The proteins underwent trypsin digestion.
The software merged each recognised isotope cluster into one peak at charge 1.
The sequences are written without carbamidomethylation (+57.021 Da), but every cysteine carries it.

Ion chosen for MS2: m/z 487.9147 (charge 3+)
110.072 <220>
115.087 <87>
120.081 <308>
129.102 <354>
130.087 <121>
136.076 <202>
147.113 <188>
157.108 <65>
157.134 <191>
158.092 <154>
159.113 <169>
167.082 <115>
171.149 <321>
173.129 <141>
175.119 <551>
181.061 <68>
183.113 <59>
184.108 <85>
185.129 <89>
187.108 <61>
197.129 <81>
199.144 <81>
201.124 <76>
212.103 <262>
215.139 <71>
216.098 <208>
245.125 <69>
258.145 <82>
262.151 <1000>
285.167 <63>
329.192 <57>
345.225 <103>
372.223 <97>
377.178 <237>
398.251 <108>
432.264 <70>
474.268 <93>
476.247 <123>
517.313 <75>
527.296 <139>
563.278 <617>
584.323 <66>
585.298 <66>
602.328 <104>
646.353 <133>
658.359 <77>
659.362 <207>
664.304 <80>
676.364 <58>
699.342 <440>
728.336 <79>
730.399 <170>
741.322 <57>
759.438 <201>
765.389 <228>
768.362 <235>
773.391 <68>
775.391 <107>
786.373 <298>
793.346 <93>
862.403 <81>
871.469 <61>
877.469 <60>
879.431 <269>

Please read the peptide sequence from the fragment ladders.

The neutral mass of the precursor (m/z 487.9147, 3+) is 1460.722 Da.

From a start of water plus a proton (19.018), the y ions read from the C-terminal end:
y1 175.119: +156.101 = R
y2 262.151: +87.032 = S
y3 377.178: +115.027 = D
y4 476.247: +99.069 = V
y5 563.278: +87.031 = S
y6 676.364: +113.086 = L/I
Final y -> MH+: 785.37 = a stretch that the mass alone does not identify

b series from the N-terminal end, starting value H+ (1.007):
b2 285.167: +284.160 = maybe Q + R; order not shown
b3 398.251: +113.084 = L/I
b4 527.296: +129.045 = E
b6 699.342: +172.046 = maybe D + G; order not shown
b7 786.373: +87.031 = S

The steps fix <284.160>LE<172.046>SLSVDSR, where a mass stands for residues that they leave open. I and L are not distinguished.

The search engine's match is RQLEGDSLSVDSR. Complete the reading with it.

284.160 Da is RQ, whose residues add up to 284.160.
172.046 Da is GD, whose residues add up to 172.048.
Total: 1460.722 Da calculated, 1460.722 Da from the precursor.

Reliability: 99%
Identified fragments: y1 175.119, y2 262.151, y3 377.178, y4 476.247, y5 563.278, y6 676.364, b2 285.167, b3 398.251, b4 527.296, b6 699.342, b7 786.373, y1-H2O 157.108, y1-NH3 158.092, y2-NH3 245.125, y6-H2O 658.359, b7-H2O 768.362, internal-SV-CO 159.113, internal-SL-CO 173.129, internal-SL-H2O 183.113, internal-SV 187.108, internal-SL 201.124